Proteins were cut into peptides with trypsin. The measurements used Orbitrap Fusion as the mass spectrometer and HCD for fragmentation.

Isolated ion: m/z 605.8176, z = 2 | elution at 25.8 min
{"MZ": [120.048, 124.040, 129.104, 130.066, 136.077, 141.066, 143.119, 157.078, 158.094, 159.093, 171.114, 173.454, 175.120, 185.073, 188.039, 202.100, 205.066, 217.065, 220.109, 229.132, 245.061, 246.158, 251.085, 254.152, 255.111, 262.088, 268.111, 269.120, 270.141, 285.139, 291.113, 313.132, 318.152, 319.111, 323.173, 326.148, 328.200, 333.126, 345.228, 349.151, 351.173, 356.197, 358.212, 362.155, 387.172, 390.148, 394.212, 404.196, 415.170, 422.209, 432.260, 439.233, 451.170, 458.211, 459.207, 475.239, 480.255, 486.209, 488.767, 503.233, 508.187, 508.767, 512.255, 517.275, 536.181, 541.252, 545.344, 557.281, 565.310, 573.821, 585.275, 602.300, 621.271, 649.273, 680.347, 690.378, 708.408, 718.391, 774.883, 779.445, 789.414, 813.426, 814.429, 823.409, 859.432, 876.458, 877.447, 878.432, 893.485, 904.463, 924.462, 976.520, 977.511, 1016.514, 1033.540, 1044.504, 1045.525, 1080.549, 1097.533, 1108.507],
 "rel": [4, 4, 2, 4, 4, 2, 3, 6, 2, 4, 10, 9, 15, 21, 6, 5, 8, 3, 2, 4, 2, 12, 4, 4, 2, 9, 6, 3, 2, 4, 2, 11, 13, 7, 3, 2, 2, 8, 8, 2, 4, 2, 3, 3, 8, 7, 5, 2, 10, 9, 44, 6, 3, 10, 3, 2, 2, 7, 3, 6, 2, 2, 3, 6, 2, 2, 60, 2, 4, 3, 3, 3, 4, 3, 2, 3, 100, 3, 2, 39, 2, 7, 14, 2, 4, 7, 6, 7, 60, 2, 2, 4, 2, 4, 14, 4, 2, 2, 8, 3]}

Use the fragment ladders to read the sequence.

The neutral mass is 1209.621 Da for the 2+ precursor at m/z 605.8176.

The y ions, taken from the C-terminus, build up from water plus a proton (19.018):
y1 175.120: +156.102 = R
y2 246.158: +71.038 = A
y3 345.228: +99.070 = V
y4 432.260: +87.032 = S
y5 545.344: +113.084 = L/I
y6 708.408: +163.064 = Y
y7 779.445: +71.037 = A
y8 893.485: +114.040 = N
Interval from the last y ion to the full peptide (MH+): 317.14 = an unresolved gap

The b series is read from the N-terminus and starts from a proton (1.007):
b2 171.114: +170.107 = a gap consistent with A + V, or G + L/I
b3 318.152: +147.038 = M(+15.99)
b5 503.233: +185.081 = a gap consistent with A + N, or G + Q

So far the sequence reads [gap 170.107]M(+15.99)NAYLSVAR, with masses in place of the unread parts. L is written for L/I.

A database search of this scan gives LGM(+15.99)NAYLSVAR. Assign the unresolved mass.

Gap 170.107 -> LG (170.106)
Total: 1209.618 Da calculated, 1209.621 Da from the precursor.

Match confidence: 99%
Explained peaks:
y(6) 708.41
y(8) 893.49
y(5) 545.34
y(4) 432.26
y(7) 779.45
y(1) 175.12
b(3) 318.15
y(2) 246.16
b(4)-17 415.17
b(2) 171.11
int M(+15.99)N 262.09
y(3) 345.23
int GM(+15.99) 205.07
int M(+15.99)NA 333.13
y(8)-17 876.46
int GM(+15.99)NA 390.15
b(5)-17 486.21
int GM(+15.99)N 319.11
b(5) 503.23
b(5)-64 439.23
immonium Y 136.08
y(2)-17 229.13
b(3)-64 254.15
a(2) 143.12
precursor-64^2 573.82
b(6)-64 602.30
y(9)-17^2 512.26
b(6)-17 649.27
y(1)-17 158.09
a(5) 475.24
int NAY 349.15
y(3)-17 328.20